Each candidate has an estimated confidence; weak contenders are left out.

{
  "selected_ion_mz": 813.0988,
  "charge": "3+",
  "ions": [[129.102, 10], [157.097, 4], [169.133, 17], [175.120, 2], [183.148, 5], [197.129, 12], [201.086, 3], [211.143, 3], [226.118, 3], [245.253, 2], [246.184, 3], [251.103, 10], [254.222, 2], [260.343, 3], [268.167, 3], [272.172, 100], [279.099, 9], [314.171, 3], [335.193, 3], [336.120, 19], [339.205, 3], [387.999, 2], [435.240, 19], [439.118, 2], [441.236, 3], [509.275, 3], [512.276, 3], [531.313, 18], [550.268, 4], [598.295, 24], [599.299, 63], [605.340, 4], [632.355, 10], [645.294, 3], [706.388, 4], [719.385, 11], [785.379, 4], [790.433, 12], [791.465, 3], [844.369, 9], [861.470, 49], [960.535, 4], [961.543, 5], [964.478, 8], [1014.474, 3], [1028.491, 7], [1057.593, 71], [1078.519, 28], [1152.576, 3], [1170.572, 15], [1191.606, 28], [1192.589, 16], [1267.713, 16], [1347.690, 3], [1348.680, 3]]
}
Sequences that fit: {"GVSASDPTEIAAAPLPVAASTPVSTK": "probable"}
Modifications: none
Formula: C106H177N27O38
Precursor mass error: -0.1 ppm
Bonds covered: 12 of 25
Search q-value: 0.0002
Observed mass: 2436.275 Da
Order not shown by the fragments: G1-V2, S3-E9, I10-A11, P14-L15, P22-V23, S24-K26
Matched peaks: 129.102 a2; 157.097 b2; 226.118 b3-H2O; 268.167 PVA internal; 314.171 EIA internal; 335.193 y3; 339.205 PVAA internal; 441.236 PTEI internal; 512.276 PTEIA internal; 531.313 y5; 632.355 y6; 719.385 y7; 790.433 y8; 844.369 b9; 861.470 y9; 960.535 y10; 961.543 y10 M+1; 1028.491 b11; 1057.593 y11; 1170.572 b13; 1267.713 y13

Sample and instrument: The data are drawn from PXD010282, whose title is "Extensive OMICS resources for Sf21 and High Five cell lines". Species in the dataset: Spodoptera frugiperda and Trichoplusia ni. Recorded for this sample: strain: High Five; material: cells; extract: tryptic peptides, high pH reversed-phase prefractionated; method: MaxQuant Andromeda peak list, HCD FTMS. The proteins underwent trypsin digestion. Charge deconvolution was applied to those fragments whose charge was readable.